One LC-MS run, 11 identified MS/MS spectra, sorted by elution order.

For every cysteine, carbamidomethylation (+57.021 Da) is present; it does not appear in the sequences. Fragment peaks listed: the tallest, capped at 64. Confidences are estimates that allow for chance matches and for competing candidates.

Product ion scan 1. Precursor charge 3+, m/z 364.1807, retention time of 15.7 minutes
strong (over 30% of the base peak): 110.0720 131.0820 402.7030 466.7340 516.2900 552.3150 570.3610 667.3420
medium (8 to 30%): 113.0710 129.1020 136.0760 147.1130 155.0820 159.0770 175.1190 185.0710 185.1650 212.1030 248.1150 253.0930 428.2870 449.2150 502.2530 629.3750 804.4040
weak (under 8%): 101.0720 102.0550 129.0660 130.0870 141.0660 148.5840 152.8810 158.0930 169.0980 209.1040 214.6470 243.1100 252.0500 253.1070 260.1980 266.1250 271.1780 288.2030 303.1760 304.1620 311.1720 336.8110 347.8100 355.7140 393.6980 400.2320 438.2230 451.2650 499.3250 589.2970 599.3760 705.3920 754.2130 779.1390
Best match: SAGAHDTYLR
Reliability: 99%
Competing matches: none close
Modifications: none
Formula: C46H71N15O16
Peak annotations:
175.1190,y1
288.2030,y2
451.2650,y3
552.3150,y4
667.3420,y5
804.4040,y6
402.7030,y6^2
438.2230,y7^2
466.7340,y8^2
502.2530,y9^2
159.0770,b2
158.0930,y1-17
271.1780,y2-17
393.6980,y6-18^2
141.0660,b2-18
131.0820,a2
101.0720,AG-28 internal
129.0660,AG internal
209.1040,AH internal
253.0930,HD internal
266.1250,GAH internal
110.0720,immonium H
136.0760,immonium Y

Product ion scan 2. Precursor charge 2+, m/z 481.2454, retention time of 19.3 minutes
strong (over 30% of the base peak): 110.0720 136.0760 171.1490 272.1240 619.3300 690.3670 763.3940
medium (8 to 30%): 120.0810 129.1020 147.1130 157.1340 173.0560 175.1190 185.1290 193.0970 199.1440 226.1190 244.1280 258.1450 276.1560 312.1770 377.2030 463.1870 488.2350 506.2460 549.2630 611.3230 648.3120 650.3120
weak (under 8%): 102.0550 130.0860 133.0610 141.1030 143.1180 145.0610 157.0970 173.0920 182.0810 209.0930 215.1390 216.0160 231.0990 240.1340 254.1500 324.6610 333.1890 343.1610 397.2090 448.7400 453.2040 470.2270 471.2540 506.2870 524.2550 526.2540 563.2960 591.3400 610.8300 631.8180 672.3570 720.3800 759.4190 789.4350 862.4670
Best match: DGVAIETEK
Reliability: 99%
Competing matches: none close
Modifications: none
Formula: C40H68N10O17
Peak annotations:
147.1130,y1
276.1560,y2
377.2030,y3
506.2460,y4
619.3300,y5
690.3670,y6
789.4350,y7
173.0560,b2
272.1240,b3
343.1610,b4
129.1020,y1-18
130.0860,y1-17
258.1450,y2-18
488.2350,y4-18
672.3570,y6-18
145.0610,a2
244.1280,a3
102.0550,immonium E
Another precursor seems to contribute: VVLTTDSAR [z=2] - y1 175.1190, b2 199.1440, y3 333.1890, y5 549.2630, y6 650.3120, y7 763.3940, y8 862.4670

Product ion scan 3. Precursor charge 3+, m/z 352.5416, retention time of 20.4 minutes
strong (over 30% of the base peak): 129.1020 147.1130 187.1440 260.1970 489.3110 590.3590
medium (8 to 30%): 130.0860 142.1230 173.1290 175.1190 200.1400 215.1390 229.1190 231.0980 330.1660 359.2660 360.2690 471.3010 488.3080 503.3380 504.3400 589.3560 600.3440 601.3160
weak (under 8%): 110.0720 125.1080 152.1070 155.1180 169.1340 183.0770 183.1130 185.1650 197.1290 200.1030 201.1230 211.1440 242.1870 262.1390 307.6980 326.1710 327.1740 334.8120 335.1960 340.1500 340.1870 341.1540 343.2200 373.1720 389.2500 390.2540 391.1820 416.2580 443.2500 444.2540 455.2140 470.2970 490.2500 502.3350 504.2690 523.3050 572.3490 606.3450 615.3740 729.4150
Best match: VNIKPLEDK
Reliability: 90%
Competing matches: none close
Modifications: none
Formula: C47H82N12O15
Peak annotations:
147.1130,y1
262.1390,y2
391.1820,y3
504.2690,y4
601.3160,y5
729.4150,y6
129.1020,y1-18
130.0860,y1-17
373.1720,y3-18

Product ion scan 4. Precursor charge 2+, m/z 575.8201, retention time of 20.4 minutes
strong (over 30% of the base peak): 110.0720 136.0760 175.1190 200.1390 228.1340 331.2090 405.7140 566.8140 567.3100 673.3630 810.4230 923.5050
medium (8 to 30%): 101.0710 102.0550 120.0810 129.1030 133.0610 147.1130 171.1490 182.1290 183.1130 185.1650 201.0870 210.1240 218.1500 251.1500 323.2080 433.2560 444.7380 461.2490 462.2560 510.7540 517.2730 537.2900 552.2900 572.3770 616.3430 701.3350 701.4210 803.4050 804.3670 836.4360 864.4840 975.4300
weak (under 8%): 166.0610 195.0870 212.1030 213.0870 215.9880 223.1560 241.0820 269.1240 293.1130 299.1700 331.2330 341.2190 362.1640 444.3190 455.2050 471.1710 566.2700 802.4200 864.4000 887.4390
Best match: QVIHGVADVGR
Reliability: 99%
Competing matches: none close
Modifications: none
Formula: C49H83N17O15
Peak annotations:
175.1190,y1
331.2090,y3
517.2730,y5
616.3430,y6
673.3630,y7
810.4230,y8
405.7140,y8^2
923.5050,y9
462.2560,y9^2
228.1340,b2
341.2190,b3
210.1240,b2-18
323.2080,b3-18
461.2490,b4-17
802.4200,b8-18
803.4050,b8-17
101.0710,a1
200.1390,a2
566.8140,parent-18^2
567.3100,parent-17^2
195.0870,HG internal
223.1560,IH-28 internal
251.1500,IH internal
110.0720,immonium H

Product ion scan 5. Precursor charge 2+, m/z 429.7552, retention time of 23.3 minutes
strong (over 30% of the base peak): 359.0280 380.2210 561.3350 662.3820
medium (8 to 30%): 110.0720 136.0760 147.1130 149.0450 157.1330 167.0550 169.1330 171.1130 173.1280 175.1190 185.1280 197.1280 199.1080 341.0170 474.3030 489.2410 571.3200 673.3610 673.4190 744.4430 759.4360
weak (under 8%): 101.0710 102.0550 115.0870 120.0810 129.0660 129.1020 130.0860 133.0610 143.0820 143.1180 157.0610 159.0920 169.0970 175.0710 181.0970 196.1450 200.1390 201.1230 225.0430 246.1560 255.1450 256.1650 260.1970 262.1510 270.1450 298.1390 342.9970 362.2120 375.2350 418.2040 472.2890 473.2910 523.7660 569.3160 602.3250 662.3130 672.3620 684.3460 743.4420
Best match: VPTSVLSR
Reliability: 99%
Competing matches: none close
Modifications: none
Formula: C37H67N11O12
Peak annotations:
175.1190,y1
262.1510,y2
375.2350,y3
474.3030,y4
561.3350,y5
662.3820,y6
759.4360,y7
380.2210,y7^2
197.1280,b2
169.1330,a2

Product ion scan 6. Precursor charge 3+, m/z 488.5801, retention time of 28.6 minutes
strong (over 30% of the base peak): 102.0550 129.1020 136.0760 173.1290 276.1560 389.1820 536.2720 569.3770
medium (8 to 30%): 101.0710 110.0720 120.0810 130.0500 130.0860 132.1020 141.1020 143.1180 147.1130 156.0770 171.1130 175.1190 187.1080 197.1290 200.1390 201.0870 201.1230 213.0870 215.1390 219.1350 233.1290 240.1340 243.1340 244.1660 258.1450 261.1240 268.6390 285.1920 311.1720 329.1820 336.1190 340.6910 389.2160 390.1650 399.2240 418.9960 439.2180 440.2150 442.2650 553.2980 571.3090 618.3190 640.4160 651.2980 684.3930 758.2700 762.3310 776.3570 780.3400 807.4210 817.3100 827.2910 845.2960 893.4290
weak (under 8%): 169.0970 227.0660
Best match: AKEIELEDPYEK
Reliability: 99%
Competing matches: none close
Modifications: none
Formula: C65H102N14O24
Peak annotations:
147.1130,y1
276.1560,y2
439.2180,y3
536.2720,y4
268.6390,y4^2
651.2980,y5
780.3400,y6
893.4290,y7
200.1390,b2
329.1820,b3
442.2650,b4
571.3090,b5
684.3930,b6
129.1020,y1-18
130.0860,y1-17
258.1450,y2-18
762.3310,y6-18
311.1720,b3-18
553.2980,b5-18
390.1650,PYE internal
102.0550,immonium E
136.0760,immonium Y

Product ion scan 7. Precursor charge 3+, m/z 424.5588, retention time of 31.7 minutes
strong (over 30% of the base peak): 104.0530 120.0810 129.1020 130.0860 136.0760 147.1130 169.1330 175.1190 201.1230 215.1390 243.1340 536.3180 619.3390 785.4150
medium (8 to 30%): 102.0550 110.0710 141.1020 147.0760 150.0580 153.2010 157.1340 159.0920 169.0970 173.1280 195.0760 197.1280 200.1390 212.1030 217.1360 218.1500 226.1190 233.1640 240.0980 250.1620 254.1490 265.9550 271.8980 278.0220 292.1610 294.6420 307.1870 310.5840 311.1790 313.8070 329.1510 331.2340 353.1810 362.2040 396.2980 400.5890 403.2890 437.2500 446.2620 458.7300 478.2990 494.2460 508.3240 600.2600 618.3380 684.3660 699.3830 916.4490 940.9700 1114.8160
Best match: IELMTTHDLAK
Reliability: 99%
Competing matches: none close
Modifications: none
Formula: C55H94N14O18S
Peak annotations:
147.1130,y1
218.1500,y2
331.2340,y3
446.2620,y4
292.1610,y5^2
684.3660,y6
785.4150,y7
916.4490,y8
458.7300,y8^2
243.1340,b2
129.1020,y1-18
130.0860,y1-17
200.1390,y2-18
201.1230,y2-17
215.1390,a2
102.0550,immonium E
104.0530,immonium M
110.0710,immonium H

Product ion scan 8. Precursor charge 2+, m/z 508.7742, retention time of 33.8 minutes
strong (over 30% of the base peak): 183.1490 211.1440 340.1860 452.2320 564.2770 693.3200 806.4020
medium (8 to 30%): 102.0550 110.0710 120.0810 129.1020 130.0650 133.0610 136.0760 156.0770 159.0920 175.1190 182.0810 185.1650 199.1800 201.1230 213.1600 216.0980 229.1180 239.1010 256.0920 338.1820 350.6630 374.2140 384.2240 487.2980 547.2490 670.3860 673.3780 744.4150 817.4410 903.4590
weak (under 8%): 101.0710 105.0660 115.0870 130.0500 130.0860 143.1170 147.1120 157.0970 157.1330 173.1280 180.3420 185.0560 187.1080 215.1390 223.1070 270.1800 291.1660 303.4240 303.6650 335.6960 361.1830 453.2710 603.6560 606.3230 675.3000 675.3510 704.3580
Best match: LPLEPEYR
Reliability: 99%
Competing matches: none close
Modifications: none
Formula: C47H73N11O14
Peak annotations:
175.1190,y1
338.1820,y2
564.2770,y4
693.3200,y5
806.4020,y6
903.4590,y7
452.2320,y7^2
211.1440,b2
453.2710,b4
547.2490,y4-17
183.1490,a2
340.1860,PLE internal
102.0550,immonium E
136.0760,immonium Y
Another precursor seems to contribute: DSAAWLAQR [z=2] - y3 374.2140, y4 487.2980, y5 673.3780, y6 744.4150

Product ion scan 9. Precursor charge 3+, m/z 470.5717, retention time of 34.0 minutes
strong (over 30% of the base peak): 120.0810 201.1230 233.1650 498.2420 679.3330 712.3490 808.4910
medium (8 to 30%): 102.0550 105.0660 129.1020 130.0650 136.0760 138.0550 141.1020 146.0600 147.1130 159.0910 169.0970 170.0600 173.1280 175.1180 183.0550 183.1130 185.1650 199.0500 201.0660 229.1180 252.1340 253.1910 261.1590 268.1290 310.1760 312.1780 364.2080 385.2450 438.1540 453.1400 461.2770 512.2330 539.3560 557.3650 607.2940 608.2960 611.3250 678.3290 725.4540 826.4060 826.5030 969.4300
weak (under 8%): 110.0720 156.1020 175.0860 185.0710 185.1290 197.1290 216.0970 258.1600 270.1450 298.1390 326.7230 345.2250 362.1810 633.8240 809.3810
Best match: LDLVDNEIGEHR
Reliability: 99%
Competing matches: none close
Modifications: none
Formula: C59H96N18O22
Peak annotations:
175.1180,y1
312.1780,y2
498.2420,y4
611.3250,y5
969.4300,y8
229.1180,b2
201.1230,a2
102.0550,immonium E
110.0720,immonium H

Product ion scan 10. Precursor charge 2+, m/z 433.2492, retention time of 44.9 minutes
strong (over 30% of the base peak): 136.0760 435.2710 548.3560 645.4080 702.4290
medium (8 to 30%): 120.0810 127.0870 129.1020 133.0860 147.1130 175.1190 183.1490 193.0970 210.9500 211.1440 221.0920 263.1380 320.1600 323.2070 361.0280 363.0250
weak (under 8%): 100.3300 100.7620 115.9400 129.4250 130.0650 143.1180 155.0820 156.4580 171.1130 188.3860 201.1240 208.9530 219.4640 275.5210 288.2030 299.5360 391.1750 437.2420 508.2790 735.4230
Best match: YGPLFIR
Reliability: 99%
Competing matches: none close
Modifications: none
Formula: C43H64N10O9
Peak annotations:
175.1190,y1
288.2030,y2
435.2710,y3
548.3560,y4
645.4080,y5
323.2070,y5^2
702.4290,y6
221.0920,b2
193.0970,a2
127.0870,GP-28 internal
155.0820,GP internal
183.1490,PL-28 internal
211.1440,PL internal
120.0810,immonium F
136.0760,immonium Y

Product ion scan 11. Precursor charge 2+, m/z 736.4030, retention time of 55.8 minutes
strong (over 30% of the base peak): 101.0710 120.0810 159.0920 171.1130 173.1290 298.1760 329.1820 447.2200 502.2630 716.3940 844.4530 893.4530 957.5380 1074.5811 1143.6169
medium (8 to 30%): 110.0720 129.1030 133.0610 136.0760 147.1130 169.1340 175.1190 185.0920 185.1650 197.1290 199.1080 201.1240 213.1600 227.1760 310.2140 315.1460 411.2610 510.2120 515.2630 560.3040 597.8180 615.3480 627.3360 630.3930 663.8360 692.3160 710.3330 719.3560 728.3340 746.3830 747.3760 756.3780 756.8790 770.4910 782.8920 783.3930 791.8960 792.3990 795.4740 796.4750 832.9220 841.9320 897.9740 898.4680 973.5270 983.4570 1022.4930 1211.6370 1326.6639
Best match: SLQWIQTLPTER
Reliability: 90%
Competing matches: none close
Modifications: none
Formula: C66H106N18O20
Peak annotations:
175.1190,y1
502.2630,y4
615.3480,y5
716.3940,y6
844.4530,y7
957.5380,y8
1143.6169,y9
201.1240,b2
329.1820,b3
515.2630,b4
627.3360,y10-18^2
173.1290,a2
101.0710,immonium Q
159.0920,immonium W
Another precursor seems to contribute: EGFGHLSPTGTTEFWLGNEK [z=3] - y1 147.1130, y4 447.2200, y5 560.3040, b7 728.3340, y6 746.3830, y7 893.4530, b10 983.4570, y8 1022.4930

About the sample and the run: The study's record names Homo sapiens and Mycobacterium tuberculosis H37Rv. Recorded for this sample: material: exhaled breath condensate; extract: total protein, trypsin digest. Digestion enzyme: trypsin. Spectrometer: Q Exactive HF-X.